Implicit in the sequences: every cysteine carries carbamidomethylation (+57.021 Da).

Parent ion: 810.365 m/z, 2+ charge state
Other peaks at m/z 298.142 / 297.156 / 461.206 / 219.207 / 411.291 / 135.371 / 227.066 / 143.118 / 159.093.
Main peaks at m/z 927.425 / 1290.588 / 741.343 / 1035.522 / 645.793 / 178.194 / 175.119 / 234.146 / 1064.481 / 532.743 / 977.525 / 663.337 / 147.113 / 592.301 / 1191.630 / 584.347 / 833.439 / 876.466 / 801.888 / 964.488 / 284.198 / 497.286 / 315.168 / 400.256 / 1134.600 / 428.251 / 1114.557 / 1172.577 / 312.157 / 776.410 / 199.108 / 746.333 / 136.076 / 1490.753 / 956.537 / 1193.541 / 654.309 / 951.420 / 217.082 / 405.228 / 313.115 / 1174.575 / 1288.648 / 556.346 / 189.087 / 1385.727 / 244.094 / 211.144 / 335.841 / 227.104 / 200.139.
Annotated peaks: {"immonium Y": 136.076, "immonium W": 159.093, "y1+": 175.119, "a2+": 189.087, "b2+": 217.082, "b3-H2O+": 312.157, "y8++": 532.743, "y10++": 645.793, "y5+": 654.309, "y6+": 741.343, "y7+": 927.425, "y8+": 1064.481, "y9+": 1193.541, "y10+": 1290.588}
Sequences that fit:
  DTLPEHWSYGVCR [confident]
Elemental formula: C71H102N20O22S
Calculated mass: 1618.7198 Da
Matched intensity: 34%
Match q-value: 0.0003
Protein: Pleckstrin homology domain-containing family A member 7 (PLEKHA7, Q6IQ23)
Organism: Homo sapiens
Neutral mass: 1618.715 Da
Order not fixed by the main ion series: D1-T2, Y9-C12
Further peaks fit a co-eluting peptide: KADIGVAMGIAGSDVSK/2 at m/z 809.93, with y1+ 147.113, b2+ 200.139, y2+ 234.146, b3+ 315.168, b4+ 428.251, b6+ 584.347, y6+ 592.301, y7+ 663.337, y9+ 833.439, b10+ 956.537, y10+ 964.488, y11+ 1035.522, b15+ 1385.727

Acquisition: Species of origin: Homo sapiens. Sample conditions: material: retinal pigment epithelium, organelle-enriched fraction; clinical group: early AMD (Minnesota Grading System stage 2). Digestion of the proteins employed trypsin. Acquired on Orbitrap Fusion Lumos.